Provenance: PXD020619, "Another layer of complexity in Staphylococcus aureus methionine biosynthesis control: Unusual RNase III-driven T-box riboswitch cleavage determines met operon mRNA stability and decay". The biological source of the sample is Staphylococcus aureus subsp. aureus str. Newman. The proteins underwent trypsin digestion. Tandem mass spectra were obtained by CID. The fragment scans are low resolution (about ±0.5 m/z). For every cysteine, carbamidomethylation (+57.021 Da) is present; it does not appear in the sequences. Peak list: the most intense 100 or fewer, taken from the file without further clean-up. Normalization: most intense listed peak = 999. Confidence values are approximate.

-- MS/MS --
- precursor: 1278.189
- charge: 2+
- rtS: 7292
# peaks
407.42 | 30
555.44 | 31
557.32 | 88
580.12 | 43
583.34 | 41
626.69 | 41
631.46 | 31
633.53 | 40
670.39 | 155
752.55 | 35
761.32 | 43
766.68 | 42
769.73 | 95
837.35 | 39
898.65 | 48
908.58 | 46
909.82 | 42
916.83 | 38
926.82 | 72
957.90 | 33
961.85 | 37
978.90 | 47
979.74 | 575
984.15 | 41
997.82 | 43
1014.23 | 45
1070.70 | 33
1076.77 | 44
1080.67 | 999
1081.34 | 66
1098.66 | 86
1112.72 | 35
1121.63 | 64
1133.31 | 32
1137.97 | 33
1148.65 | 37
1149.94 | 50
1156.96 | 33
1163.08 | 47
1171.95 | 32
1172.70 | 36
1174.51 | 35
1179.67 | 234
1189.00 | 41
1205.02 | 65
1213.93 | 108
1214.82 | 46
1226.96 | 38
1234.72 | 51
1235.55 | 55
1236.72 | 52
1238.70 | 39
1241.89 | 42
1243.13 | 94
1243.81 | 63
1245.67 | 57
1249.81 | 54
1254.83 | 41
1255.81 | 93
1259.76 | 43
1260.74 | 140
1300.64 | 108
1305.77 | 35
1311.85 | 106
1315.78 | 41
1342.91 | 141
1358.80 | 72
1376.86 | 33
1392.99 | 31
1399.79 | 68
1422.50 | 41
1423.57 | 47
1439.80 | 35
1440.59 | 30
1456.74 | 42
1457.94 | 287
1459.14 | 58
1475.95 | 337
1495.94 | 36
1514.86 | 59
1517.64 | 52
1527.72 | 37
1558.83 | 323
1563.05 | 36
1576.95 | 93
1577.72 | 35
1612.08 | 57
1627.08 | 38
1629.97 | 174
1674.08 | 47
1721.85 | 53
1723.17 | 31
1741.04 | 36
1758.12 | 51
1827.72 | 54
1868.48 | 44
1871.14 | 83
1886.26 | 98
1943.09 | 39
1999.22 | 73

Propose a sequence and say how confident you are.
VLTAATQLQATDYVTPIVLGDETK(+8.01)
Estimated confidence: 0.99
Competing matches: none

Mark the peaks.
557.32 y5 or b6; 670.39 y6; 752.55 y7-NH3; 769.73 y7; 898.65 a9; 908.58 b9-H2O; 926.82 b9; 979.74 y9; 997.82 b10; 1070.70 a11; 1080.67 y10; 1098.66 b11; 1179.67 y11; 1213.93 b12; 1214.82 b12 iso1; 1342.91 y12; 1358.80 b13-H2O; 1376.86 b13; 1439.80 y13-H2O; 1457.94 y13; 1459.14 y13 iso1; 1475.95 b14; 1558.83 y14; 1576.95 b15; 1612.08 y15-H2O; 1629.97 y15; 1674.08 b16; 1741.04 y16-NH3; 1758.12 y16; 1871.14 y17; 1886.26 b18

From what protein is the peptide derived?
Phosphate acetyltransferase (pta, P65862), residues 29 to 52.

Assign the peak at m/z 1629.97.
m/z 1629.97 represents y15, namely the last 15 residues (ATDYVTPIVLGDETK), charge 1+.

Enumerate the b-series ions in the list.
b9, b10, b11, b12, b13, b14, b15, b16 and b18.